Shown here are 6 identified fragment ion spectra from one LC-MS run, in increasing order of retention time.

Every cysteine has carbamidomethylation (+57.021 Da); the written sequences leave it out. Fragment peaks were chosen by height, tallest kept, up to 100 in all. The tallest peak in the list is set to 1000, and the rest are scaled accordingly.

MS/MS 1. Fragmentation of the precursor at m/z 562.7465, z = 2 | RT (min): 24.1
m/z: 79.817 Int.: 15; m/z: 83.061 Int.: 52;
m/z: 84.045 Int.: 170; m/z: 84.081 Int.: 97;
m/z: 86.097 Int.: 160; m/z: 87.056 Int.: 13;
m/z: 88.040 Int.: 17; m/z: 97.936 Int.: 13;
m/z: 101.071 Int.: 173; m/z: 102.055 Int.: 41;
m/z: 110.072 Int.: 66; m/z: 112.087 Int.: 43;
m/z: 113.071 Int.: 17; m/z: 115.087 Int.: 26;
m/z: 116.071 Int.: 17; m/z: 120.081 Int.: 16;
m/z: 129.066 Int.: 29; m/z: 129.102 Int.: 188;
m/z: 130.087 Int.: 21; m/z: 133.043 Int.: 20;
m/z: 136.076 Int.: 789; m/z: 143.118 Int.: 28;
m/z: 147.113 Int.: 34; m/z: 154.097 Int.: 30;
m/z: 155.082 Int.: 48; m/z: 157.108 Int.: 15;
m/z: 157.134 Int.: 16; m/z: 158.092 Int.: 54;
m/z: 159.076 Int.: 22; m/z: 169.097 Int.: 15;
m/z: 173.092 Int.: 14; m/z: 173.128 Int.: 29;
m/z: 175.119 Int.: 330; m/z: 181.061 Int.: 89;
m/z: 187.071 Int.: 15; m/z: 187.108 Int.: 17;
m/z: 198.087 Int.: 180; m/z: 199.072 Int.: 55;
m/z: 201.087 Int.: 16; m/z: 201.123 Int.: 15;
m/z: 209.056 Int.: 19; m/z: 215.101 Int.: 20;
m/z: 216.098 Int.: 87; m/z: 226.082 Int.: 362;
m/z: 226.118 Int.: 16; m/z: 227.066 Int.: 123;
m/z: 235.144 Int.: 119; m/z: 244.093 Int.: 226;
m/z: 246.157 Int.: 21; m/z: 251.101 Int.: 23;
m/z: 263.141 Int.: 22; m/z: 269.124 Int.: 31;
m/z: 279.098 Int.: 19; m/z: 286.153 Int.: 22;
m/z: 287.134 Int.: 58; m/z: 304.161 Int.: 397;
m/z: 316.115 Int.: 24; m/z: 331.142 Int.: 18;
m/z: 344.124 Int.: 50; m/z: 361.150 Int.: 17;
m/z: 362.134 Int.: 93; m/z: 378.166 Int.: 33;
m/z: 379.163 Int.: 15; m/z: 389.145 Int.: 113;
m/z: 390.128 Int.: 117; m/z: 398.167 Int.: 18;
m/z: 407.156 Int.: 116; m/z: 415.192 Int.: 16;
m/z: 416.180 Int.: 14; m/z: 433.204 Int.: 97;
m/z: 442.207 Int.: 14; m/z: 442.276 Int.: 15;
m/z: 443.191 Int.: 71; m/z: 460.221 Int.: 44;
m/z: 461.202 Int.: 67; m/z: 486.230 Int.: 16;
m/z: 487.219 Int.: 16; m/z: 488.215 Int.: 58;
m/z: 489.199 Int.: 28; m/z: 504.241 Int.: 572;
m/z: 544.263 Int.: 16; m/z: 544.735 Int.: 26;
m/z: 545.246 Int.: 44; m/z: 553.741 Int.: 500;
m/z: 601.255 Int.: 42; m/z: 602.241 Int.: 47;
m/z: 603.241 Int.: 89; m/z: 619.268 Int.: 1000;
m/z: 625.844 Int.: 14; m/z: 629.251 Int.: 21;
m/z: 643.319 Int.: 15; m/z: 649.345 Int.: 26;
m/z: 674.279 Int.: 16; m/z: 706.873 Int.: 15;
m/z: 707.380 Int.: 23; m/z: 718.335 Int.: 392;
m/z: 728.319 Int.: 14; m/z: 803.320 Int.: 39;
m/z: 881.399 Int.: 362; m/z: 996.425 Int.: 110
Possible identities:
  QDYVDAEER [0.99]
Molecular formula: C46H69N13O20 | Calculated monoisotopic mass: 1123.4782 Da | Precursor error: +0.2 ppm | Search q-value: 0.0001
Assignments: 175.119: y1+ +R, 304.161: y2+ +E, 433.204: y3+ +E, 504.241: y4+ +A, 619.268: y5+ +D, 718.335: y6+ +V, 881.399: y7+ +Y, 996.425: y8+ +D, 244.093: b2+ +QD, 407.156: b3+ +Y, 157.108: y1-H2O+, 158.092: y1-NH3+, 286.153: y2-H2O+, 287.134: y2-NH3+, 415.192: y3-H2O+, 416.180: y3-NH3+, 486.230: y4-H2O+, 487.219: y4-NH3+, 601.255: y5-H2O+, 602.241: y5-NH3+, 226.082: b2-H2O+, 227.066: b2-NH3+, 389.145: b3-H2O+, 390.128: b3-NH3+, 488.215: b4-H2O+, 489.199: b4-NH3+, 603.241: b5-H2O+, 674.279: b6-H2O+, 803.320: b7-H2O+, 101.071: a1+, 216.098: a2+, 379.163: a3+, 553.741: p-H2O++, 159.076: int DA-CO, 173.092: int AE-CO, 187.071: int DA, 187.108: int VD-CO, 201.087: int AE, 215.101: int VD, 235.144: int YV-CO, 251.101: int DY-CO, 263.141: int YV, 279.098: int DY, 316.115: int DAE, 378.166: int DYV, 84.045: immonium E-H2O, 88.040: immonium D, 102.055: immonium E, 112.087: immonium R-NH3, 136.076: immonium Y

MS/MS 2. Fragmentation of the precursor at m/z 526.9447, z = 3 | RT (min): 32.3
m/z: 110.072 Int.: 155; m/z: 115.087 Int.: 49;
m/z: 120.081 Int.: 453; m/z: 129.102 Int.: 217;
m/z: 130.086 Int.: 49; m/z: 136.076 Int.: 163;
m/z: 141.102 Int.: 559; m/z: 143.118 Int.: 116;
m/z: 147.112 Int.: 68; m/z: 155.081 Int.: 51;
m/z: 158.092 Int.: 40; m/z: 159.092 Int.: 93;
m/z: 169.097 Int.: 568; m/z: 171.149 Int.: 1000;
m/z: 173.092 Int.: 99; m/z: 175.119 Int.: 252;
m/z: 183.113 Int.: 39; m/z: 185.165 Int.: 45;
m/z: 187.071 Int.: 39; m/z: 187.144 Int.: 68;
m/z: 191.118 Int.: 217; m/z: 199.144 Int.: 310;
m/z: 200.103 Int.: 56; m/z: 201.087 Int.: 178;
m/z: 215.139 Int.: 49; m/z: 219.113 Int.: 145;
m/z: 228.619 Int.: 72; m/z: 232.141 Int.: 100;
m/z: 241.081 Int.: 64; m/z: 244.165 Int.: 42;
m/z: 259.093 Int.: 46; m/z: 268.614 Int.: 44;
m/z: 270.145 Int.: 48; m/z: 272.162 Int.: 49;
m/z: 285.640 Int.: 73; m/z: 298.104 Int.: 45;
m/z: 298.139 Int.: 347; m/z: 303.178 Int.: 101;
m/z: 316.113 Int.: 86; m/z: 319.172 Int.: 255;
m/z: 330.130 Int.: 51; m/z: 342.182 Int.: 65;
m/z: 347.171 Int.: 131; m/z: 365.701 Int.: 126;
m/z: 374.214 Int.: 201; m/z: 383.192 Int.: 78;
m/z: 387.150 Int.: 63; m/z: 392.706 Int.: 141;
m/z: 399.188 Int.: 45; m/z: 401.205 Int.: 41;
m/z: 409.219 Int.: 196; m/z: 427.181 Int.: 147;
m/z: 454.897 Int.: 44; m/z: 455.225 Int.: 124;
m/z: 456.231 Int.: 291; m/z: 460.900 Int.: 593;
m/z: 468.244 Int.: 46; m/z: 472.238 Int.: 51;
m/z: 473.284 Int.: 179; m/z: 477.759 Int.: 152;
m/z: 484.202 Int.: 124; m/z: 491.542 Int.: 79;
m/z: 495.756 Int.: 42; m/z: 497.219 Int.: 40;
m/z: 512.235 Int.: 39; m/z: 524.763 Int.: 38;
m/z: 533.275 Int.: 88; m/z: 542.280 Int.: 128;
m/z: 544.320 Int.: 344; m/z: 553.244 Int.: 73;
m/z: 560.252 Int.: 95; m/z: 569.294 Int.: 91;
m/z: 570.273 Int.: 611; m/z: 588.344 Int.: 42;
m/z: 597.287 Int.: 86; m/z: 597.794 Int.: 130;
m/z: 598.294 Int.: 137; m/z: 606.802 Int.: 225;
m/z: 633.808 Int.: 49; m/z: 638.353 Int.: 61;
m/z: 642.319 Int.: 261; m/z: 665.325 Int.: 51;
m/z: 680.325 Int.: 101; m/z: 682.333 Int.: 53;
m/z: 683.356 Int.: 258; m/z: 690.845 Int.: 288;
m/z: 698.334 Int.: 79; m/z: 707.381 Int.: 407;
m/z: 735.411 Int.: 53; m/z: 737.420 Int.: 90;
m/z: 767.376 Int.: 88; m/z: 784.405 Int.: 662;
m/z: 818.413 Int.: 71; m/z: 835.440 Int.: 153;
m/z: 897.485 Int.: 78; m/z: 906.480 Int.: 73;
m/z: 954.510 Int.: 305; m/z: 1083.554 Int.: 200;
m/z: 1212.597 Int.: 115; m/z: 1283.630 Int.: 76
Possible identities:
  VVPAEEGITINHSGR [0.99]
Molecular formula: C67H111N21O23 | Calculated monoisotopic mass: 1577.8162 Da | Precursor error: -2.5 ppm | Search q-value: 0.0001
Assignments: 175.119: y1+ +R, 232.141: y2+ +G, 319.172: y3+ +S, 456.231: y4+ +H, 228.619: y4++, 570.273: y5+ +N, 285.640: y5++, 683.356: y6+ +I, 342.182: y6++, 784.405: y7+ +T, 392.706: y7++, 897.485: y8+ +I, 954.510: y9+ +G, 477.759: y9++, 1083.554: y10+ +E, 542.280: y10++, 1212.597: y11+ +E, 606.802: y11++, 1283.630: y12+ +A, 642.319: y12++, 690.845: y13++ +P, 460.900: y13+++, 199.144: b2+ +VV, 682.333: b7+, 158.092: y1-NH3+, 553.244: y5-NH3+, 767.376: y7-NH3+, 533.275: y10-H2O++, 597.794: y11-H2O++, 598.294: y11-NH3++, 633.808: y12-NH3++, 171.149: a2+, 141.102: int PA-CO, 169.097: int PA, 173.092: int AE-CO, 187.071: int EG, 187.144: int IT-CO, 201.087: int AE, 215.139: int IT, 241.081: int EE-H2O, 259.093: int EE, 272.162: int GIT, 298.104: int EEG-H2O, 298.139: int PAE, 316.113: int EEG, 330.130: int AEE, 387.150: int AEEG, 401.205: int EGIT, 427.181: int PAEE, 484.202: int PAEEG, 597.287: int PAEEGI, 110.072: immonium H

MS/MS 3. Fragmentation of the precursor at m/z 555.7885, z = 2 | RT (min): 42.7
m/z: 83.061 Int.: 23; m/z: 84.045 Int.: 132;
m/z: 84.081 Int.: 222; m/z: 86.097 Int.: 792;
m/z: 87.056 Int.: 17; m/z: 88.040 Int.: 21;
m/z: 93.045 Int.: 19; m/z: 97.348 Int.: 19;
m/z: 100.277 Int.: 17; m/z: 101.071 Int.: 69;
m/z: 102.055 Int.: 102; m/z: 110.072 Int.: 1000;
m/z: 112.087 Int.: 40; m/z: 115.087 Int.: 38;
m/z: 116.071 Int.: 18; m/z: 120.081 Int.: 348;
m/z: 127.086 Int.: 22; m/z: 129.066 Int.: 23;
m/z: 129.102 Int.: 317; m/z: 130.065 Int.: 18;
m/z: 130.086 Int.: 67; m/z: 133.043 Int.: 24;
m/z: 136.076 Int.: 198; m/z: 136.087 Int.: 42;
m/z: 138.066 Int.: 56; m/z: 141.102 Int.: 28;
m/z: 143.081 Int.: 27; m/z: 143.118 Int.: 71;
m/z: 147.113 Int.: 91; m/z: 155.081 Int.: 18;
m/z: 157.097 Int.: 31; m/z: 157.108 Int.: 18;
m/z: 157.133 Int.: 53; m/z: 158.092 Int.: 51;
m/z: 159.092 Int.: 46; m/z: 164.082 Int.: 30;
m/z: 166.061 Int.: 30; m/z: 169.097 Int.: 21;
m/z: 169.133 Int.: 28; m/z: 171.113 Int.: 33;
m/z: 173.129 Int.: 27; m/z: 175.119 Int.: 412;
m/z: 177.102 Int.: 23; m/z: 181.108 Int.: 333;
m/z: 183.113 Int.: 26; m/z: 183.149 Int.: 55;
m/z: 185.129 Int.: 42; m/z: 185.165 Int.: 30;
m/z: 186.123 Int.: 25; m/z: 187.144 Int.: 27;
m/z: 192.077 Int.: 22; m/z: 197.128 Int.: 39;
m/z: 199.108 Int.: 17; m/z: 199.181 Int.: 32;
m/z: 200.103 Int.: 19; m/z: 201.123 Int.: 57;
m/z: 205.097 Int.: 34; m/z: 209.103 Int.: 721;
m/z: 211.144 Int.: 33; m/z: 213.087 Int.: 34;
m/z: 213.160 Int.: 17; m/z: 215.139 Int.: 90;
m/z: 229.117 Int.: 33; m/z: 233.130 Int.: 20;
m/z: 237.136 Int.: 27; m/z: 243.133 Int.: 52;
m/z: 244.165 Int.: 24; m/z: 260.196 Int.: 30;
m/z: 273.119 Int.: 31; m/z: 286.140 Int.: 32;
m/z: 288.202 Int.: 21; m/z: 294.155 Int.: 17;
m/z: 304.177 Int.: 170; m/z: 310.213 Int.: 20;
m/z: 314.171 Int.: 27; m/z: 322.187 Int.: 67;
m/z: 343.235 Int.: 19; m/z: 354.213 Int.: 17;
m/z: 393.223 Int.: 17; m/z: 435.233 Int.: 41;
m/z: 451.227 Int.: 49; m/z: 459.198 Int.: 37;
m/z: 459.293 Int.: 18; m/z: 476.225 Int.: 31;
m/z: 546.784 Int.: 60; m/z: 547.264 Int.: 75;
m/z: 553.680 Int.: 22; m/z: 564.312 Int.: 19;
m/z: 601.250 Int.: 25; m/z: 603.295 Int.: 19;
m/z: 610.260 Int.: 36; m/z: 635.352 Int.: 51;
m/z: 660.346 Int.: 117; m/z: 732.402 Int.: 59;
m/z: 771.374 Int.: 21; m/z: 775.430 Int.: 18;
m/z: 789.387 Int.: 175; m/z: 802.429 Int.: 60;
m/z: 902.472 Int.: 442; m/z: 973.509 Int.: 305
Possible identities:
  HAIELAWDR [0.99]
Molecular formula: C50H75N15O14 | Calculated monoisotopic mass: 1109.5618 Da | Precursor error: +0.6 ppm | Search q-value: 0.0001
Assignments: 175.119: y1+ +R, 476.225: y3+ +WD, 547.264: y4+ +A, 660.346: y5+ +L, 789.387: y6+ +E, 902.472: y7+ +I, 973.509: y8+ +A, 209.103: b2+ +HA, 322.187: b3+ +I, 451.227: b4+ +E, 564.312: b5+ +L, 635.352: b6+ +A, 157.108: y1-H2O+, 158.092: y1-NH3+, 273.119: y2-NH3+, 459.198: y3-NH3+, 771.374: y6-H2O+, 304.177: b3-H2O+, 181.108: a2+, 546.784: p-H2O++, 157.133: int AI-CO, 185.129: int AI, 215.139: int IE-CO, 243.133: int IE, 314.171: int AIE, 84.045: immonium E-H2O, 86.097: immonium L/I, 88.040: immonium D, 102.055: immonium E, 110.072: immonium H, 112.087: immonium R-NH3, 159.092: immonium W

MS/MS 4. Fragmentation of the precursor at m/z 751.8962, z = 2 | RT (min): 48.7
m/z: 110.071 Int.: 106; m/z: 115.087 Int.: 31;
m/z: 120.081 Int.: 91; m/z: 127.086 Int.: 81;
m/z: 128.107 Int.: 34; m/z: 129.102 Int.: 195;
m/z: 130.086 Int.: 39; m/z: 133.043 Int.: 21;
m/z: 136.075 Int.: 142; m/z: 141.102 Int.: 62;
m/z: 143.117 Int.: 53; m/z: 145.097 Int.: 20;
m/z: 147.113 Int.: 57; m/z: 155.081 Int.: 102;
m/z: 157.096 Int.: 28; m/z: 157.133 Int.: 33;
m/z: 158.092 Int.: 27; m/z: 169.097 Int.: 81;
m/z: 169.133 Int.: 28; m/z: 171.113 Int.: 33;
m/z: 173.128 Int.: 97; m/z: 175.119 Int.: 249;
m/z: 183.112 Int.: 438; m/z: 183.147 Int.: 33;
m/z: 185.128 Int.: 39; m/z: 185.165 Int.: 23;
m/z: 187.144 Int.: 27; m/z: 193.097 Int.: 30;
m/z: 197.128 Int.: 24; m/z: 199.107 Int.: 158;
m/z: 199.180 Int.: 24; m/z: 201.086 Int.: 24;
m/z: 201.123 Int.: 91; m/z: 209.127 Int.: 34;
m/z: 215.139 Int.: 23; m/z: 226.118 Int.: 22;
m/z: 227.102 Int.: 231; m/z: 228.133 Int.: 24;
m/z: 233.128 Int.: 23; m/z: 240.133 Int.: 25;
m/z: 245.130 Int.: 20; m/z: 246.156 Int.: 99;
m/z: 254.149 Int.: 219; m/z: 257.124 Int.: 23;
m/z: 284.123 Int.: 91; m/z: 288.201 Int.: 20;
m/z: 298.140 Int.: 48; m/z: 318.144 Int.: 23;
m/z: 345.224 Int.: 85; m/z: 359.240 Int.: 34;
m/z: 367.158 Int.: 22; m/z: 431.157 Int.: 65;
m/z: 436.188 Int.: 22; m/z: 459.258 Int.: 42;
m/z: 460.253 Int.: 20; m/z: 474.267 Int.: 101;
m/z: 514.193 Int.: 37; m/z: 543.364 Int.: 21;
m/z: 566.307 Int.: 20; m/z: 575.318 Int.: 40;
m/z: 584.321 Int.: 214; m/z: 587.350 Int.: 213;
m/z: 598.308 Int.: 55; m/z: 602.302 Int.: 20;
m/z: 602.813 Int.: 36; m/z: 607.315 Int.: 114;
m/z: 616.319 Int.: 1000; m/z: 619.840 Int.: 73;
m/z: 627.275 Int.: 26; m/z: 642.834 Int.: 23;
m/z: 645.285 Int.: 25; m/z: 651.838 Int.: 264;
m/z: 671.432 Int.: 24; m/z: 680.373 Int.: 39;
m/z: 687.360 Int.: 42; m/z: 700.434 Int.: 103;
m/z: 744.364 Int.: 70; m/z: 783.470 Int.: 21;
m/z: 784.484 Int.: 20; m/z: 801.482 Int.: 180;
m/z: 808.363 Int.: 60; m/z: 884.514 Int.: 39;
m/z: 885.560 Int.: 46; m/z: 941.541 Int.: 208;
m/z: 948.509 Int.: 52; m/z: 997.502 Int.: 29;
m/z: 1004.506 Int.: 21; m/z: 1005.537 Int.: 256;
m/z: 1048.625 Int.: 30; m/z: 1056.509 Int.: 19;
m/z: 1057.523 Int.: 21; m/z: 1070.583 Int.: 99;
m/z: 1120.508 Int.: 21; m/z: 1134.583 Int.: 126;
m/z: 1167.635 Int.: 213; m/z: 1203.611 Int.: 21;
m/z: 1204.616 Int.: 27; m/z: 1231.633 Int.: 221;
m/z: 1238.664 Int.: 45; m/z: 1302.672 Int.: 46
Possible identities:
  VTAPEGM[Oxidation]TILEVAR [0.99]
Molecular formula: C64H111N17O22S | Calculated monoisotopic mass: 1501.7810 Da | Precursor error: -2.1 ppm | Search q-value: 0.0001
Assignments: 175.119: y1+ +R, 246.156: y2+ +A, 345.224: y3+ +V, 474.267: y4+ +E, 587.350: y5+ +L, 700.434: y6+ +I, 801.482: y7+ +T, 948.509: y8+ +M[Oxidation], 1005.537: y9+ +G, 1134.583: y10+ +E, 1231.633: y11+ +P, 616.319: y11++, 1302.672: y12+ +A, 651.838: y12++, 201.123: b2+ +VT, 158.092: y1-NH3+, 783.470: y7-H2O+, 884.514: y8-CH4SO+, 941.541: y9-CH4SO+, 1070.583: y10-CH4SO+, 1167.635: y11-CH4SO+, 584.321: y11-CH4SO++, 607.315: y11-H2O++, 1238.664: y12-CH4SO+, 619.840: y12-CH4SO++, 642.834: y12-H2O++, 183.112: b2-H2O+, 254.149: b3-H2O+, 173.128: a2+, 141.102: int AP-CO, 143.117: int VA-CO, 169.097: int AP, 171.113: int VA, 187.144: int TI-CO, 197.128: int TI-H2O, 199.107: int PE-CO, 215.139: int TI, 227.102: int PE, 284.123: int PEG, 298.140: int APE, 431.157: int PEGM[Oxidation]

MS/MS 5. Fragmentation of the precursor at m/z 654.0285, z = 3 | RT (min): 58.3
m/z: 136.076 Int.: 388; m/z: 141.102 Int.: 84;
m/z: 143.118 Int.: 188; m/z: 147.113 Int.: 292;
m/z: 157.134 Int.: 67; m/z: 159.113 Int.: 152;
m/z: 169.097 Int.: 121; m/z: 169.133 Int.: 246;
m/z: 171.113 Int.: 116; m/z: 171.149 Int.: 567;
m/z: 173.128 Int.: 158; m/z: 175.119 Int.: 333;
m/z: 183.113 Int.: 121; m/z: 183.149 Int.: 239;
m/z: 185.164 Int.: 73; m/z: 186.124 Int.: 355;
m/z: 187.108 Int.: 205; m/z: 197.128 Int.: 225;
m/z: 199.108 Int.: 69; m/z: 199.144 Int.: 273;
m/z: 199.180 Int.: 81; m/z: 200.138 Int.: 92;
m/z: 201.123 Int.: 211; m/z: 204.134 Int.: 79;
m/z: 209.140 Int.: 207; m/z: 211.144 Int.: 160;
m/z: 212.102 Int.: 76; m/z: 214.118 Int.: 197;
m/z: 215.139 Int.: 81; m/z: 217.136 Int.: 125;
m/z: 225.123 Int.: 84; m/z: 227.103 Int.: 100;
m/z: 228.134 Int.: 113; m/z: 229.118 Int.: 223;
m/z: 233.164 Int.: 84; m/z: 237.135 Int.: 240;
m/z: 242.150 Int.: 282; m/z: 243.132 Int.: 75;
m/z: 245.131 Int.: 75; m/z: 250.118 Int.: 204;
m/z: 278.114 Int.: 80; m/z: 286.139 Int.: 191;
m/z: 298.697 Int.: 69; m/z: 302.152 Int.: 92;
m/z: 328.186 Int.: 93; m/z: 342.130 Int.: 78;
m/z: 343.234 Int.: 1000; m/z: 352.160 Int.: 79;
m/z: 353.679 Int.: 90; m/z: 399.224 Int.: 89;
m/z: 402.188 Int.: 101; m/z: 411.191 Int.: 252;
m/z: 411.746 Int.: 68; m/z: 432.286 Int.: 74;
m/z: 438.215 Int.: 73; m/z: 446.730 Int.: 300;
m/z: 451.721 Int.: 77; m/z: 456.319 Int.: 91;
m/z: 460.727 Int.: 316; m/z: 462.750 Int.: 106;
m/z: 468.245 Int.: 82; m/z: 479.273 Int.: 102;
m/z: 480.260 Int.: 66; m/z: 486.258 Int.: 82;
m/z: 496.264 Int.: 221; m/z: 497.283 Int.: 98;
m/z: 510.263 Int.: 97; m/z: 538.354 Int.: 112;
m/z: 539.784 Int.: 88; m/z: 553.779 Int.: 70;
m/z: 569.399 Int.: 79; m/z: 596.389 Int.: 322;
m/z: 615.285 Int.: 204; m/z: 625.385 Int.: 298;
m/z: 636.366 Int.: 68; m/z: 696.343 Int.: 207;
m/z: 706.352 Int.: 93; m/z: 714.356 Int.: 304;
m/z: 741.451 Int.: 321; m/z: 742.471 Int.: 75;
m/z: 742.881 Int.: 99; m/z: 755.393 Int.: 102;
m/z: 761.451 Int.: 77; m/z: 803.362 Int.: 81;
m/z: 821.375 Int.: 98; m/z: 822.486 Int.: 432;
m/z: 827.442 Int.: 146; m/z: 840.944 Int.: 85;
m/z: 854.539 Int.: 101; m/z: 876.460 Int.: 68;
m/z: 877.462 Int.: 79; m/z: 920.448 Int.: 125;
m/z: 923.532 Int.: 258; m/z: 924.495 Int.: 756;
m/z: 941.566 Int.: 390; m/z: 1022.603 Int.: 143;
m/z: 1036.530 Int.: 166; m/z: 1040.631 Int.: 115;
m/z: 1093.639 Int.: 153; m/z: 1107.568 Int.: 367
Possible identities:
  HVDKPEDVVSIGDIIPVK [0.99]
Molecular formula: C88H146N22O28 | Calculated monoisotopic mass: 1959.0677 Da | Precursor error: -2.0 ppm | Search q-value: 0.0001
Assignments: 147.113: y1+ +K, 343.234: y3+ +PV, 456.319: y4+ +I, 569.399: y5+ +I, 741.451: y7+ +GD, 854.539: y8+ +I, 941.566: y9+ +S, 1040.631: y10+ +V, 237.135: b2+ +HV, 352.160: b3+ +D, 480.260: b4+ +K, 706.352: b6+ +PE, 353.679: b6++, 821.375: b7+ +D, 411.191: b7++, 920.448: b8+ +V, 460.727: b8++, 510.263: b9++ +V, 553.779: b10++ +S, 696.343: b13++ +IGD, 803.362: b7-H2O+, 402.188: b7-H2O++, 451.721: b8-H2O++, 209.140: a2+, 286.139: int IGD, 342.130: int PED, 399.224: int IGDI
Looks chimeric with: LQVEGLDIAVTPEPPVKR (3+, m/z 654.37): 175.119: y1+, 242.150: b2+, 596.389: y5+, 755.393: b7+, 822.486: y7+, 923.532: y8+, 1022.603: y9+, 1093.639: y10+

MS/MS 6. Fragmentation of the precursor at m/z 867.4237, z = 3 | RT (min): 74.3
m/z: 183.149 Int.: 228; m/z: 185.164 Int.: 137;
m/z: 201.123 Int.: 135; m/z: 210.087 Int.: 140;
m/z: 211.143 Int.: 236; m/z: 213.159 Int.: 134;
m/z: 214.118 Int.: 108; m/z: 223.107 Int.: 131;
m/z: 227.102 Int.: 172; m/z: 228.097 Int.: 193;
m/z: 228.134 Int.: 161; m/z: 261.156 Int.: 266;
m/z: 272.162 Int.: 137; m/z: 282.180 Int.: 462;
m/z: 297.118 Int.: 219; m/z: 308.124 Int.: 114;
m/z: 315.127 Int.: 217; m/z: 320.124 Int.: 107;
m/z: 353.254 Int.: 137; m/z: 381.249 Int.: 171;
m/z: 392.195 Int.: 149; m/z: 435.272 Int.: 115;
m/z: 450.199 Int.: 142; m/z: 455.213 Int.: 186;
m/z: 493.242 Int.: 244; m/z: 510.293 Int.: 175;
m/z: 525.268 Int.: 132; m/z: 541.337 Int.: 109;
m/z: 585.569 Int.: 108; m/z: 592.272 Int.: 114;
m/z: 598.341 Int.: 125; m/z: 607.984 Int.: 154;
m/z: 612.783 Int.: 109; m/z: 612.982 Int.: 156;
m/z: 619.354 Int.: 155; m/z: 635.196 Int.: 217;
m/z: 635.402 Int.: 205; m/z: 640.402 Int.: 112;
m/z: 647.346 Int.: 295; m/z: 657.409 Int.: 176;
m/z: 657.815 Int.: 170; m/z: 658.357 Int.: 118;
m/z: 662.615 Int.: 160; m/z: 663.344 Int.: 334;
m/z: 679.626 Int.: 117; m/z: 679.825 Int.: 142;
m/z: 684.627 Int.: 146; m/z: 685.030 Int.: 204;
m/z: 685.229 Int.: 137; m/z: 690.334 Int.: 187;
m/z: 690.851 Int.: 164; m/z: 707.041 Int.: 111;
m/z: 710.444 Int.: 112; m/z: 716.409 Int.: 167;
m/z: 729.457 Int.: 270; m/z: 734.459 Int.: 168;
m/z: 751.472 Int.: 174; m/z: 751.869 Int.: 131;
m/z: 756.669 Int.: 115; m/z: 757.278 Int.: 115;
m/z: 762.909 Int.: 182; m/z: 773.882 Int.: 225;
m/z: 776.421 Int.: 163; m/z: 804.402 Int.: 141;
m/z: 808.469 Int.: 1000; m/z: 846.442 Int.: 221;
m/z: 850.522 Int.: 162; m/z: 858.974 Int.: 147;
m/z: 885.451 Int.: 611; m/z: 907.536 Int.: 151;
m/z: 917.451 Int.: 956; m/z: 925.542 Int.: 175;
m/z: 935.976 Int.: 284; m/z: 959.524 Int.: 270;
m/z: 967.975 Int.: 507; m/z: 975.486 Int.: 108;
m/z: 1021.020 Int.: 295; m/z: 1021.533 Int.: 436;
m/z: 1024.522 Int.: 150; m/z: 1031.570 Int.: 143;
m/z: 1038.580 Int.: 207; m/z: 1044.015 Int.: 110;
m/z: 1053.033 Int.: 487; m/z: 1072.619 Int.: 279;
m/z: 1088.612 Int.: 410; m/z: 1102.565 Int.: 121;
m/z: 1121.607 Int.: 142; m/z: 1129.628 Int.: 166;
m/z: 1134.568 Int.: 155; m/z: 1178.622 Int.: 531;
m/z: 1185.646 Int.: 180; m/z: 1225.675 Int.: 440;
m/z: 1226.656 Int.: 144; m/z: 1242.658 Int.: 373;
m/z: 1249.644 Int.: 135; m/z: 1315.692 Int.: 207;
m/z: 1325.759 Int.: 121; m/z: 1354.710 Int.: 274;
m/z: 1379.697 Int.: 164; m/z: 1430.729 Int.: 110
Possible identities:
  ASSSYGLTPELDHGM[Oxidation]MVPLYFLR [0.90]
  ASSSYGLTPELDHGMM[Oxidation]VPLYFLR [0.05]
The doubt is over which residue is modified.
Molecular formula: C117H178N28O35S2 | Calculated monoisotopic mass: 2599.2451 Da | Precursor error: +1.6 ppm | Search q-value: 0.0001
Assignments for the first candidate: 435.272: y3+ +FLR, 598.341: y4+ +Y, 808.469: y6+ +PL, 907.536: y7+ +V, 1038.580: y8+ +M, 1242.658: y10+ +GM[Oxidation], 1379.697: y11+ +H, 804.402: y13++ +LD, 917.451: y15++ +PE, 967.975: y16++ +T, 1024.522: y17++ +L, 1053.033: y18++ +G, 1134.568: y19++ +Y, 679.825: b13++, 1315.692: y11-CH4SO+, 1430.729: y12-CH4SO+, 885.451: y15-CH4SO++, 935.976: y16-CH4SO++, 1044.015: y18-H2O++, 1102.565: y19-CH4SO++, 228.097: b3-H2O+, 315.127: b4-H2O+, 272.162: int GLT, 308.124: int SYG, 455.213: int PELD, 592.272: int PELDH

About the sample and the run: Source species: Moorella thermoacetica ATCC 39073. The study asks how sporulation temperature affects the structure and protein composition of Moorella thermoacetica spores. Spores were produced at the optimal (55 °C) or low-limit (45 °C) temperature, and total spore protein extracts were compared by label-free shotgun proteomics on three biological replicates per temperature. Spores lysed by bead beating, proteins given a short SDS-PAGE migration and in-gel trypsin digestion; nanoLC C18 75-min gradient on a Q Exactive Plus, data-dependent HCD, label-free spectral counting. Experimental condition: strain: ATCC 39073; material: spores; treatment: sporulation at 55 °C; medium: meat liver agar; extract: total spore protein extract. The proteins were cleaved with trypsin. Data were collected with HCD fragmentation on Exactive Plus.